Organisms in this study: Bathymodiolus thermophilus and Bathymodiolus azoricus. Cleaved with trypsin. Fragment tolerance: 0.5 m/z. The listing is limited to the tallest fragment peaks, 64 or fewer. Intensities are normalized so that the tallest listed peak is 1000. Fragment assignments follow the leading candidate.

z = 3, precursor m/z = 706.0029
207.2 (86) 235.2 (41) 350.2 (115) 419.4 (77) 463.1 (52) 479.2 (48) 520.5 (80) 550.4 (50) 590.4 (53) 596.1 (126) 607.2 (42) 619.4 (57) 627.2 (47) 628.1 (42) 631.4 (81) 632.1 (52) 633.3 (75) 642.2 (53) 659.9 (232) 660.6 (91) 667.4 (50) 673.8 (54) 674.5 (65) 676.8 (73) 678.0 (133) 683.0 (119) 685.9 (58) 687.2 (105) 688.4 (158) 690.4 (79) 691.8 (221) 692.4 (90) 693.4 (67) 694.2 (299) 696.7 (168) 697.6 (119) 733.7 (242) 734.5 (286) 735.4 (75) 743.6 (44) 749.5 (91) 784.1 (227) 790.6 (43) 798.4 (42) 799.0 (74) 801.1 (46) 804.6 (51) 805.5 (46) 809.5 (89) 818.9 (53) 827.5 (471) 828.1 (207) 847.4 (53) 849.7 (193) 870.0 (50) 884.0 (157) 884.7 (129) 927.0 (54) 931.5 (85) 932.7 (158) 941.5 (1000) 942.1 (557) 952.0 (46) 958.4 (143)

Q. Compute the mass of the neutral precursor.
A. 2114.987 Da, from (m/z − 1.00728) × 3.

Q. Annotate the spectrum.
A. 619.4 (y6); 734.5 (y7 +D); 596.1 (y11++); 631.4 (y12++ +A); 659.9 (y13++ +G); 733.7 (y14++ +F); 784.1 (y15++ +T); 827.5 (y16++ +S); 884.0 (y17++ +L); 941.5 (y18++ +D); 235.2 (b2 +SF); 350.2 (b3 +D); 463.1 (b4 +L); 550.4 (b5 +S); 798.4 (b7 +TF); 691.8 (b13++); 749.5 (b14++ +D); 799.0 (b15++ +V); 849.7 (b16++ +T); 942.1 (b18++ +GQ); 683.0 (b13-H2O++); 207.2 (a2); 735.4 (y7 13C)

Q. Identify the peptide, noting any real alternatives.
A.
#1 SFDLSTFGAGHYVDVTGQSK, 0.99

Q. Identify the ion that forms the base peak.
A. That peak, m/z 941.5, is y18++: the last 18 residues (DLSTFGAGHYVDVTGQSK), charge 2+.